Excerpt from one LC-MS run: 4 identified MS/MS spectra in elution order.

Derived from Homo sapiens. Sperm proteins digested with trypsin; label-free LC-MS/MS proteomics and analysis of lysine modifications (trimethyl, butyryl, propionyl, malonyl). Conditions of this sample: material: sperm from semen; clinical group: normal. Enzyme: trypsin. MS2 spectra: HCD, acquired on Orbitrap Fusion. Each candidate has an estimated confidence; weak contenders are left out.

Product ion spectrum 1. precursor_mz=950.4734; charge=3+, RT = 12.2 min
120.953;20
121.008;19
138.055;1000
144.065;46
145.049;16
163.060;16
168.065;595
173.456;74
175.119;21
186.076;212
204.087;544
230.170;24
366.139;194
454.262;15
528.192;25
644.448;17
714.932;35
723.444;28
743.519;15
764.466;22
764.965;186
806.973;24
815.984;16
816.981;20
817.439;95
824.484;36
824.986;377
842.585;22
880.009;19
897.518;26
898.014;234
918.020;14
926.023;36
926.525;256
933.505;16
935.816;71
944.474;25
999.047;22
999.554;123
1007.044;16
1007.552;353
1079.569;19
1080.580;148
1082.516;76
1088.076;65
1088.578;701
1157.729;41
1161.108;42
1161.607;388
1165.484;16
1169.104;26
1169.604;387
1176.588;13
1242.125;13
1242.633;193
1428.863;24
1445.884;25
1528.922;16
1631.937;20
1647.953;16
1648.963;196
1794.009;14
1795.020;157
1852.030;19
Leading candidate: (+229.16)-GK(+229.16)VVSVEN(+1403.51)R 0.90
Chemical formula: C111[13C]8H203N19[15N]2O57
Calculated monoisotopic mass: 2848.3841 Da
Matched intensity: 74%
Backbone bonds with an ion: 5 of 8
Labelled peaks: 175.12 = y_1, 644.45 = b_2, 743.52 = b_3, 842.59 = b_4, 1157.73 = b_7, 138.06 = oxonium HexNAc fragment, 144.07 = oxonium HexNAc fragment, 168.07 = oxonium HexNAc-2H2O, 186.08 = oxonium HexNAc-H2O, 204.09 = oxonium HexNAc, 366.14 = oxonium HexHexNAc, 528.19 = oxonium Hex2HexNAc, 723.44 = Y0²⁺, 824.99 = Y1²⁺, 898.01 = Y1+Fuc²⁺, 926.53 = Y2²⁺, 999.55 = Y2+Fuc²⁺, 1007.55 = Y3²⁺, 1088.58 = Y4²⁺, 1169.60 = Y5²⁺, 1445.88 = Y0, 1648.96 = Y1, 1795.02 = Y1+Fuc, 1852.03 = Y2, 230.17 = intact tag

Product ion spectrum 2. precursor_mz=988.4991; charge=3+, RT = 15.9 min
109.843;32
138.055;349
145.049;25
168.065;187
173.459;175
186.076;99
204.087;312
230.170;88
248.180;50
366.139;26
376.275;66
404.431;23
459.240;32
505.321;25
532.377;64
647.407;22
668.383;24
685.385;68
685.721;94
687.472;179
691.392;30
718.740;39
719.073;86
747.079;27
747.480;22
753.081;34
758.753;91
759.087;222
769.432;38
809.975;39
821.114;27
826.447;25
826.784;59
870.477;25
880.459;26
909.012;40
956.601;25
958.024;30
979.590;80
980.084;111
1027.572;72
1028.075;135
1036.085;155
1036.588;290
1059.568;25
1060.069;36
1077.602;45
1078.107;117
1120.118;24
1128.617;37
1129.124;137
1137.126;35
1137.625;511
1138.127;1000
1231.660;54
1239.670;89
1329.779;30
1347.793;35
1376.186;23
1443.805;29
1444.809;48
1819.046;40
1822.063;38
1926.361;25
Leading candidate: (+229.16)-NDK(+229.16)TVN(+892.32)ATTYEK(+229.16) 0.90
Chemical formula: C116[13C]12H210N21[15N]3O54
Calculated monoisotopic mass: 2962.4738 Da
Matched intensity: 60%
Backbone bonds with an ion: 6 of 11
Labelled peaks: 376.28 = y_1, 505.32 = y_2, 668.38 = y_3, 769.43 = y_4, 870.48 = y_5, 459.24 = b_2, 138.06 = oxonium HexNAc fragment, 168.07 = oxonium HexNAc-2H2O, 186.08 = oxonium HexNAc-H2O, 204.09 = oxonium HexNAc, 366.14 = oxonium HexHexNAc, 758.75 = Y1³⁺, 826.45 = Y2³⁺, 880.46 = Y3³⁺, 1036.09 = Y0²⁺, 1137.63 = Y1²⁺, 230.17 = intact tag, 759.09 = Y1³⁺ M+1, 826.78 = Y2³⁺ M+1, 1036.59 = Y0²⁺ M+1, 1138.13 = Y1²⁺ M+1

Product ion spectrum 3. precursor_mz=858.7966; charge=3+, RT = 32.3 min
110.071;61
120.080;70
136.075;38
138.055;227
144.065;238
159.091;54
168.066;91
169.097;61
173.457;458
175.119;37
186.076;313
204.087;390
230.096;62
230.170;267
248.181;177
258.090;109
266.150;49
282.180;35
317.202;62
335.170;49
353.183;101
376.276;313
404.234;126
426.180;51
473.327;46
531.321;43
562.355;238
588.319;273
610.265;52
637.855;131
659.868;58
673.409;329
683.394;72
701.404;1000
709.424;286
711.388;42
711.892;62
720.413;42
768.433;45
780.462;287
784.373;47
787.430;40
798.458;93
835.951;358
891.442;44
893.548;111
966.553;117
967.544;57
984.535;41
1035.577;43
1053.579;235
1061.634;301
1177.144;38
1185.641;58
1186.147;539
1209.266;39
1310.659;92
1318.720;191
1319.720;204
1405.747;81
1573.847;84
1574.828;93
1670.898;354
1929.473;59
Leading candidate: (+229.16)-SSPSLPPASPC(+57.02)PALAFWK(+229.16) plus O-linked sugar of composition HexNAc1 (+203.079 Da), site not determined 0.90
Labelled peaks: 376.28 = y_1, 562.36 = y_2, 709.42 = y_3, 780.46 = y_4, 893.55 = y_5, 1061.63 = y_7, 531.32 = y_7²⁺, 1318.72 = y_9, 659.87 = y_9²⁺, 1405.75 = y_10, 1573.85 = y_12, 787.43 = y_12²⁺, 1670.90 = y_13, 835.95 = y_13²⁺, 984.54 = y_16²⁺, 317.20 = b_1, 404.23 = b_2, 588.32 = b_4, 701.40 = b_5, 798.46 = b_6, 966.55 = b_8, 1053.58 = b_9, 1310.66 = b_11, 683.39 = b_5-H2O, 1035.58 = b_9-H2O, 673.41 = a_5, 138.06 = oxonium HexNAc fragment, 144.07 = oxonium HexNAc fragment, 168.07 = oxonium HexNAc-2H2O, 186.08 = oxonium HexNAc-H2O, 204.09 = oxonium HexNAc, 1186.15 = Y0²⁺, 169.10 = PA internal, 230.10 = PC(+57.02)-CO internal, 258.09 = PC(+57.02) internal, 266.15 = PPA internal, 282.18 = PAL internal, 353.18 = PPAS internal, 426.18 = PC(+57.02)PA internal, 610.27 = PPASPC(+57.02) internal, 120.08 = F immonium, 159.09 = W immonium, 230.17 = intact tag, 1319.72 = y_9 M+1

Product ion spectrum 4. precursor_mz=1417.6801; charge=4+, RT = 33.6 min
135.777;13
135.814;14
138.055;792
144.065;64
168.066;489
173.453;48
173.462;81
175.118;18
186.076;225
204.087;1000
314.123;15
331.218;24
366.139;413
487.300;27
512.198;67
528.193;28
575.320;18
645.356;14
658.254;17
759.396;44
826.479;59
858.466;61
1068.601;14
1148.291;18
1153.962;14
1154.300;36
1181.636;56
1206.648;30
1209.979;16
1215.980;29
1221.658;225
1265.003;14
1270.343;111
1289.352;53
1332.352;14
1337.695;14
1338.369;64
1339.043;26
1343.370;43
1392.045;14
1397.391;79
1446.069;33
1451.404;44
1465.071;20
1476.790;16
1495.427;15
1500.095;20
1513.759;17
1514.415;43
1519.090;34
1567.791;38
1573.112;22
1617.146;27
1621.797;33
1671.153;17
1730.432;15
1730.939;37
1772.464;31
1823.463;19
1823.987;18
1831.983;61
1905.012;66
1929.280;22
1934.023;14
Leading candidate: (+229.16)-TAGWNVPIGTLRPFLNWTGPPEPIEAAVAR carrying about 2206 Da of N-glycan of unsettled composition, taking the precursor as the M+2 isotope peak 0.90
Labelled peaks: 175.12 = y_1, 487.30 = y_5, 826.48 = y_8, 575.32 = y_11²⁺, 1206.65 = y_12, 331.22 = b_1, 645.36 = b_4, 759.40 = b_5, 858.47 = b_6, 1068.60 = b_8, 138.06 = oxonium HexNAc fragment, 144.07 = oxonium HexNAc fragment, 168.07 = oxonium HexNAc-2H2O, 186.08 = oxonium HexNAc-H2O, 204.09 = oxonium HexNAc, 366.14 = oxonium HexHexNAc, 512.20 = oxonium HexHexNAcFuc, 528.19 = oxonium Hex2HexNAc, 1153.96 = Y0³⁺, 1221.66 = Y1³⁺, 1270.34 = Y1+Fuc³⁺, 1289.35 = Y2³⁺, 1343.37 = Y3³⁺, 1397.39 = Y4³⁺, 1451.40 = Y5³⁺, 1730.43 = Y0²⁺, 1831.98 = Y1²⁺, 1905.01 = Y1+Fuc²⁺, 1154.30 = Y0³⁺ M+1, 1730.94 = Y0²⁺ M+1